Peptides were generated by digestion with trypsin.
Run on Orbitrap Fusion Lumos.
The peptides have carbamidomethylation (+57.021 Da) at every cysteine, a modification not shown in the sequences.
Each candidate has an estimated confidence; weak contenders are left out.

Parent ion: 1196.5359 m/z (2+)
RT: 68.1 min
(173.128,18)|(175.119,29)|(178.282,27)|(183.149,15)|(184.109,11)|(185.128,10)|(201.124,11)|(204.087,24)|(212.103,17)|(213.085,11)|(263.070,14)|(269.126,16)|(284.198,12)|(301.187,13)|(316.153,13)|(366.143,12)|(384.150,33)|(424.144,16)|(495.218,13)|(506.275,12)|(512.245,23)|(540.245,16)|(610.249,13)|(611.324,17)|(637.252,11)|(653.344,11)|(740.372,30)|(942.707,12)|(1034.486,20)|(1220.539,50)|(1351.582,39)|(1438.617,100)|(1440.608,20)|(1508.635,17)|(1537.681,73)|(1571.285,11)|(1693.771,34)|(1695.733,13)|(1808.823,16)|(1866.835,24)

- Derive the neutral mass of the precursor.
  By the relation M = (m/z − 1.00728) × 2, M is 2391.057 Da.

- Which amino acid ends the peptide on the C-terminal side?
  Arginine (R).

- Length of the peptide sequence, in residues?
  22 amino acid residues.

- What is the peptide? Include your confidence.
  TVDPNGDGVVSMGEYM[Oxidation]AFMISR, almost certain, 98%

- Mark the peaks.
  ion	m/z
y12+	1438.617
y13+	1537.681
y10+	1220.539
y11+	1351.582
y15+	1693.771
int(DPNG)	384.150
y1+	175.119
y8+	1034.486
a2+	173.128
int(PN)	212.103
int(PNG)	269.126
b3+	316.153
y4+	506.275
b2+	201.124
int(DP)	213.085
y5+	653.344
int(PN-CO)	184.109

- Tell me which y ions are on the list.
  y1, y4, y5, y8, y10, y11, y12, y13 and y15.

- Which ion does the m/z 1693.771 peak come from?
  m/z 1693.771 is y15+: the last 15 residues (GVVSMGEYMAFMISR), charge 1+.

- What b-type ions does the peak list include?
  b2 and b3.